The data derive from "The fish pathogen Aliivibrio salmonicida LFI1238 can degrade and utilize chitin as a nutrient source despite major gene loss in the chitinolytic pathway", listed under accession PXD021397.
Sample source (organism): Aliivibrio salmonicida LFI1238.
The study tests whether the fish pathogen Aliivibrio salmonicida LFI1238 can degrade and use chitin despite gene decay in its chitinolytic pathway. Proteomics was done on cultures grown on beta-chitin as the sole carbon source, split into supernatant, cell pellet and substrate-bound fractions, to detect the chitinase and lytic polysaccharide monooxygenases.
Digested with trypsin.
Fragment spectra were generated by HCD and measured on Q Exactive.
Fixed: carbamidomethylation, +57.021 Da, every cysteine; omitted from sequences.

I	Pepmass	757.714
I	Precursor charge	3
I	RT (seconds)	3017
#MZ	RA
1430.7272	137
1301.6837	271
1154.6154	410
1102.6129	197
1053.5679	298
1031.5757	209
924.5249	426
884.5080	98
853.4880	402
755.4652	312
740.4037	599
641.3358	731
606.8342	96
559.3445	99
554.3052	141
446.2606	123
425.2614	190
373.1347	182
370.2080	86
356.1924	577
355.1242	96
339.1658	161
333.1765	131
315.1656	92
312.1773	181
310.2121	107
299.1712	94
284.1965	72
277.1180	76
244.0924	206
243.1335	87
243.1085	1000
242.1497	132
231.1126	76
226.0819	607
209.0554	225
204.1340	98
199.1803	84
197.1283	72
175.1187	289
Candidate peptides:
#1 NQLLENEEFTEALVSELHR, 99%
PTMs: none
Theoretical neutral mass: 2270.1179 Da
Explained intensity: 76%
Cleavages seen: 14 of 18
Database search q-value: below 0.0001
Protein: Nucleoid-associated protein VSAL_I1059 (VSAL_I1059, B6EIV0)
Residues: 27-45
Taxon: Aliivibrio salmonicida
Labelled peaks: y1 at 175.12, y2 at 312.18, y3 at 425.26, y4 at 554.31, y5 at 641.34, y6 at 740.40, y7 at 853.49, y8 at 924.52, y9 at 1053.57, y10 at 1154.62, y11 at 1301.68, y12 at 1430.73, b2 at 243.11, b3 at 356.19, b2-NH3 at 226.08, b3-NH3 at 339.17, QL internal at 242.15, LE internal at 243.13, EN internal at 244.09, EF internal at 277.12, ENE-H2O internal at 355.12, ENE internal at 373.13
Apparently also in the isolation window: LGIQAFEPVLIEGK, charge 2, m/z 757.44; its peaks: y2 at 204.13, b3 at 284.20, y3 at 333.18, y4 at 446.26, y5 at 559.34, y7 at 755.47, y8 at 884.51, y9 at 1031.58, y10 at 1102.61